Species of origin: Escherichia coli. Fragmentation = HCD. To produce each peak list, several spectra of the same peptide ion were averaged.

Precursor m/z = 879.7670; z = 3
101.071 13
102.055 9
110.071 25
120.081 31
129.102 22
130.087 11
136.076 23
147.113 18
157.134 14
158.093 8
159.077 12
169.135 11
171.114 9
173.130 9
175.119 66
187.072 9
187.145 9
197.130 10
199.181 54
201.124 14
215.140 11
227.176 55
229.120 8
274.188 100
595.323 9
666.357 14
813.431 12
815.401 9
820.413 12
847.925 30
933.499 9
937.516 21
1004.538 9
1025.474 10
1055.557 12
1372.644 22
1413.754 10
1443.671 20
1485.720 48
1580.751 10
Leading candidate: ILALIDGM[Oxidation]VDHASDDELFASGYLR
Certainty: high
Not ruled out: none found
Molecular formula: C116H181N29O39S | Intensity explained: 50% | Protein: Uncharacterized protein YfcL (yfcL, P64540) | Protein positions: 9-32 | Species: Escherichia coli | Order not fixed by the main ion series: A3-D10, S13-D15, E16-L17, S20-L23
Fragment ions: 102.055 E immonium | 110.071 H immonium | 120.081 F immonium | 136.076 Y immonium | 158.093 y1-NH3 | 159.077 AS internal | 175.119 y1 | 199.181 a2 | 201.124 ID-CO internal | 227.176 b2 | 229.120 ID internal | 595.323 y5 | 666.357 y6 | 813.431 y7 | 1055.557 y9 | 1372.644 y12 | 1443.671 y13 | 1580.751 y14